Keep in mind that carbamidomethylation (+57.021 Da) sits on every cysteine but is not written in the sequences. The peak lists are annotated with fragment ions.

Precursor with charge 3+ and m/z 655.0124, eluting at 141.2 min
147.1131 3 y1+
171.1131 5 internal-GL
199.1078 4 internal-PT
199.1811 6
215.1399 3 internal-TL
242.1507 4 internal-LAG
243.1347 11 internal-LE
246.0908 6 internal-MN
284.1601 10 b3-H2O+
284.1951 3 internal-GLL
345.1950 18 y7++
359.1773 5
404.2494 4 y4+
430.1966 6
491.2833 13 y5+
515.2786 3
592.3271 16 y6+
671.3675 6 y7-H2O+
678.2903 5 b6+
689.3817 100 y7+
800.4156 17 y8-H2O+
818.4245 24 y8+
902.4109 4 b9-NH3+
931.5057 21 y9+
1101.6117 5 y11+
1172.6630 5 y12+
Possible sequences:
  STLMNMLAGLLEPTSGSIK | very high, 99%
Mods: none; Chemical formula: C84H147N21O28S2; Theoretical neutral mass: 1962.0166 Da; Source protein: ABC transporter ATP-binding protein (IGS65_002670, A0AAX1K4I4); Position in protein: 45-63

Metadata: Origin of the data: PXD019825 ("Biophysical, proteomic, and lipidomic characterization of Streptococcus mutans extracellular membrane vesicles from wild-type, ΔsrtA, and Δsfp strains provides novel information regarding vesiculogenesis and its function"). This sample is of Streptococcus mutans serotype C origin. The sample: material: cytoplasmic membrane; medium: Terleckyj defined medium; genotype: sfp deletion. The digesting enzyme was trypsin. The measurements were made on Q Exactive HF.